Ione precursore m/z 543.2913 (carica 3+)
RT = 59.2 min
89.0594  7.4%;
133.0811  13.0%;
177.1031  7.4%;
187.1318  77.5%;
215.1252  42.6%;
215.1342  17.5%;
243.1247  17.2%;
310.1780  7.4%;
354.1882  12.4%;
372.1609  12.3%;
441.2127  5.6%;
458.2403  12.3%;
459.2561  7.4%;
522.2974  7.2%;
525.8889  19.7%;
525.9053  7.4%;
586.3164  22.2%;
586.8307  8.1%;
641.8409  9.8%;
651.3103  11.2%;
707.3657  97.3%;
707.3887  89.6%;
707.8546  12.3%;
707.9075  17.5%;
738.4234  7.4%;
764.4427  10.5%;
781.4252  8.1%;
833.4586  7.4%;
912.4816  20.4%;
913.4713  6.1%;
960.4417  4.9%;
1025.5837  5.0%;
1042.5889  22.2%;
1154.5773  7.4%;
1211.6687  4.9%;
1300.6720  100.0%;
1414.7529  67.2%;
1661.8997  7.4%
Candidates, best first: {"TLLEEIMALRPWR": "good, 90%"}
Mods: none | Chemical formula: C74H122N20O19S | Monoisotopic mass: 1626.8916 Da | Cleavages seen: 3 of 12 | Source protein: tRNA U34 carboxymethyltransferase (cmoB, O25173) | Species: Helicobacter pylori | Residues whose order the peaks leave open: T1-L2, I6-R13
Peak labels: {"b5": 586.3164, "y10-18^2": 641.8409, "y11^2": 707.3887, "y7-17": 912.4816, "y8-17": 1025.5837, "y8": 1042.5889, "y10": 1300.6720}

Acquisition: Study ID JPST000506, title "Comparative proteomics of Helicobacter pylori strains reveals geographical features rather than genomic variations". Experimental condition: organism: Helicobacter pylori. Proteolytic enzyme: trypsin.